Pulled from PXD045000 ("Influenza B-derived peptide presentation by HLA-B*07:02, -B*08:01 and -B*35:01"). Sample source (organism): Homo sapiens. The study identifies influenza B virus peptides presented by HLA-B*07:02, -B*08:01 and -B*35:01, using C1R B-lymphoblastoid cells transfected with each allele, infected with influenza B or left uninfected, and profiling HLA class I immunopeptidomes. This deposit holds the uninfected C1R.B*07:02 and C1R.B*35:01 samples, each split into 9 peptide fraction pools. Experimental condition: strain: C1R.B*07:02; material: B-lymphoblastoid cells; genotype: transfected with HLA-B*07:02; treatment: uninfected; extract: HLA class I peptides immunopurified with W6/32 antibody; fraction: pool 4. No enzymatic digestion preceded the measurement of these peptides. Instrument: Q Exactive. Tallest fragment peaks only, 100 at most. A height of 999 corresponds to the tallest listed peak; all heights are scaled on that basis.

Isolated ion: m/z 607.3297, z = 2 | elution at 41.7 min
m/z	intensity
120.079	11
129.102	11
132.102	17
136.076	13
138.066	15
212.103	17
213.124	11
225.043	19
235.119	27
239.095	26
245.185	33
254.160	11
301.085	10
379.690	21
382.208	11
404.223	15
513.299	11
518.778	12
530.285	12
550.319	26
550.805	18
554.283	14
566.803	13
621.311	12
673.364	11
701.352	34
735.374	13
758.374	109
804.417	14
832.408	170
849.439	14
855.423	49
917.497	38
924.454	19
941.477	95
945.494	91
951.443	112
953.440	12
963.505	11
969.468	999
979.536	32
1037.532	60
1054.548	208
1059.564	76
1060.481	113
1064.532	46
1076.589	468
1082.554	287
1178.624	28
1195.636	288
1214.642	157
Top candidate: HPRYFGPNLL
Reliability: secure
Elemental formula: C58H84N16O13
Matched intensity: 61%
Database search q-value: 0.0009
Assigned peaks: immonium F = 120.079; y1 = 132.102; immonium Y = 136.076; int PN = 212.103; b2 = 235.119; y2 = 245.185; int PR = 254.160; b6++ = 379.690; int GPNL = 382.208; y5 = 513.299; y9-NH3++ = 530.285; b4 = 554.283; int PRYFG = 621.311; b5 = 701.352; b6 = 758.374; b7 = 855.423; a8 = 941.477; b8 = 969.468; y8 = 979.536; y9-NH3 = 1059.564; b9-H2O = 1064.532; y9 = 1076.589; b9 = 1082.554